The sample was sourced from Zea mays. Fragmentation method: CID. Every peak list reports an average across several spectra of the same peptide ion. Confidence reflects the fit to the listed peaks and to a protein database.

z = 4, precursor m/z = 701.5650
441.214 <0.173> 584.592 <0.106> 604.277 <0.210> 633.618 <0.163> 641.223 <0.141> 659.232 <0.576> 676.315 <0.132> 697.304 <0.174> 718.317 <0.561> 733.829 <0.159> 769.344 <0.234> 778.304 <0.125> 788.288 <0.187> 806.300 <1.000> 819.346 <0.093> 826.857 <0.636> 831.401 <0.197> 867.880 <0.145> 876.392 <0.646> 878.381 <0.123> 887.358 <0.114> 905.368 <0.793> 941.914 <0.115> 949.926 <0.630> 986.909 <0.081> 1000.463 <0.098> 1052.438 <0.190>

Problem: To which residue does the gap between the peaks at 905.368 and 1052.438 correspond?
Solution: A residue mass of 147.068, that of phenylalanine (F), matches the observed gap of 147.070.

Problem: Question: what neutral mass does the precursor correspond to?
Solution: 2802.231 Da, which is the difference m/z − 1.00728 multiplied by 4.

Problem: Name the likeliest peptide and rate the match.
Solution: N[Deamidated]HGSFDFVFVDADKDNYLNYHER
How sure: almost certain

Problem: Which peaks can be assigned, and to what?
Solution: 441.214 is y3 +HER, 604.277 is y4 +Y, 718.317 is y5 +N, 831.401 is y6 +L, 676.315 is y10^2, 733.829 is y11^2 +D, 769.344 is y12^2 +A, 826.857 is y13^2 +D, 876.392 is y14^2 +V, 584.592 is y14^3, 949.926 is y15^2 +F, 633.618 is y15^3, 659.232 is b6, 806.300 is b7 +F, 905.368 is b8 +V, 1052.438 is b9 +F, 986.909 is b17^2, 867.880 is y14-17^2, 641.223 is b6-18, 788.288 is b7-18, 887.358 is b8-18, 778.304 is a7, 697.304 is precursor-17^4

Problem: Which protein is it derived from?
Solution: Caffeoyl-CoA O-methyltransferase 1 (CCOAOMT1, Q9XGD6), residues 164 to 186.

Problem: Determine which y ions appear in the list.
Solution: y3, y4, y5, y6, y10, y11, y12, y13, y14 and y15.